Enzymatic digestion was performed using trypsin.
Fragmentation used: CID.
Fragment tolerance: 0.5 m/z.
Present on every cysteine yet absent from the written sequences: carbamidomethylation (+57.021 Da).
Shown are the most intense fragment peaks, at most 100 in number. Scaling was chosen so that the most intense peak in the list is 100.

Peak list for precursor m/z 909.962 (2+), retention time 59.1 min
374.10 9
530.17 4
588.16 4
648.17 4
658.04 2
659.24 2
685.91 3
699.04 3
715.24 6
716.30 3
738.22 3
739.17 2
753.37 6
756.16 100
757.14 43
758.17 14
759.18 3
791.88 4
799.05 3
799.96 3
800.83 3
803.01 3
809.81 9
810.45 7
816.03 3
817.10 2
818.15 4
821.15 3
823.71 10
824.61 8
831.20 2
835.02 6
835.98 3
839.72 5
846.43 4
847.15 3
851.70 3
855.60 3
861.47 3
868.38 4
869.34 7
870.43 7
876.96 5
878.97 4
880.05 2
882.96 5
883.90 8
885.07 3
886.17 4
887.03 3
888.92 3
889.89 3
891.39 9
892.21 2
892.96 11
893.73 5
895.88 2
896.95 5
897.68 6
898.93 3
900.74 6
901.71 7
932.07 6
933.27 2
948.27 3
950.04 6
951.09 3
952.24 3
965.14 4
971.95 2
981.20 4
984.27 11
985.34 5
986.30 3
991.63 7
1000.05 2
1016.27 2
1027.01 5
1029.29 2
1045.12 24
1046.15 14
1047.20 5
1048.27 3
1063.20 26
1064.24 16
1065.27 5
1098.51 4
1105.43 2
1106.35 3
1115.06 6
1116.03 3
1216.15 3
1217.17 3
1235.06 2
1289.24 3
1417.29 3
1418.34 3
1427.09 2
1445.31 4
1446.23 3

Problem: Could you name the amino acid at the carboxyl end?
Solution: Lysine (K)

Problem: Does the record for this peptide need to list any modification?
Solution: No, none.

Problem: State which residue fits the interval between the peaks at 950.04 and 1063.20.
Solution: Between the peaks lies a gap of 113.16, matching leucine or isoleucine (L/I), for which the residue mass is 113.08.

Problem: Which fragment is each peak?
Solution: y3 at 374.10; y5 at 530.17; y7 at 756.16; y8 at 869.34; y9 at 984.27; y15++ at 809.81; b8 at 835.02; b9 at 950.04; b10 at 1063.20; b12 at 1289.24; b14 at 1445.31; y7-H2O at 738.22; b10-H2O at 1045.12; y7 iso1 at 757.14; b8 iso1 at 835.98; b9 iso1 at 951.09; y9 iso1 at 985.34; b10-H2O iso1 at 1046.15; b10 iso1 at 1064.24; b14 iso1 at 1446.23

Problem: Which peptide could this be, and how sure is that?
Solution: TVLSSDTMDIPEGVNIK [99%]

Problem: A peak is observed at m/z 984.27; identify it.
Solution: That peak, m/z 984.27, is y9: the last 9 residues (DIPEGVNIK), charge 1+.

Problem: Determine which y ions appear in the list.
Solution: y3, y5, y7, y8, y9 and y15.

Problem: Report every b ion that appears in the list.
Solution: b8, b9, b10, b12 and b14.